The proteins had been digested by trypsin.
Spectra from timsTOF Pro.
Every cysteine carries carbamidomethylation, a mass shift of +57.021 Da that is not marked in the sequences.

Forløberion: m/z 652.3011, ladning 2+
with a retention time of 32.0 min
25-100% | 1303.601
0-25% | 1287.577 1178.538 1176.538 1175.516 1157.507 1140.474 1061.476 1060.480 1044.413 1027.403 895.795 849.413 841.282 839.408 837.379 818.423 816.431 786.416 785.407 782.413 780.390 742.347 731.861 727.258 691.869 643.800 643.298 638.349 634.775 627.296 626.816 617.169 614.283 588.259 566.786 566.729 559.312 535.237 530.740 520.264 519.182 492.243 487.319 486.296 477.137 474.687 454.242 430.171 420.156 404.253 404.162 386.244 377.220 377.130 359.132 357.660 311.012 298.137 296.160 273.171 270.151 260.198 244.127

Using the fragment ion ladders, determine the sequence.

The neutral mass calculated from the precursor m/z 652.3011 and charge 2+ is 1302.588 Da.

y ladder from the C-terminus, baseline water + proton = 19.018:
y2 260.198: +241.180 = a gap consistent with K + L/I
y4 404.253: +144.055 = a gap consistent with G + S
y6 638.349: +234.096 = a gap consistent with A + Y, or F + S, or H + P
y7 785.407: +147.058 = F
y9 1060.480: +275.073 = a gap consistent with C(+57.02) + D
y10 1175.516: +115.036 = D
The last y ion falls 128.08 short of MH+, which corresponds to K

b ions: N-terminus first, starting mass one proton (1.007):
b2 244.127: +243.120 = a gap consistent with D + K, or G + W, or R + S
b3 404.162: +160.035 = C(+57.02)
b4 519.182: +115.020 = D
b? 1044.413: +525.231 = a gap, left open
b? 1157.507: +113.094 = L/I
Between the last b ion and the whole peptide (MH+ - H2O): 128.08 = K

These singly charged ions give only part of the sequence: KDCDF[gap 234.096][gap 144.055]LK. Any L could be I.

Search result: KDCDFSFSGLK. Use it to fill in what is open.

234.096: SF, 234.100 by calculation
144.055: SG, 144.053 by calculation
The peptide's calculated mass is 1302.591 Da.

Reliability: confident
Assignments: 260.198 = y2 +LK, 404.253 = y4 +SG, 638.349 = y6 +SF, 785.407 = y7 +F, 1060.480 = y9 +CD, 530.740 = y9(2+), 1175.516 = y10 +D, 588.259 = y10(2+), 244.127 = b2 +KD, 404.162 = b3 +C, 519.182 = b4 +D, 1044.413 = b9, 1157.507 = b10 +L, 386.244 = y4-H2O, 1027.403 = b9-NH3, 1140.474 = b10-NH3, 643.298 = prec-H2O(2+), 643.800 = prec-NH3(2+), 1303.601 = prec, 1061.476 = y9 13C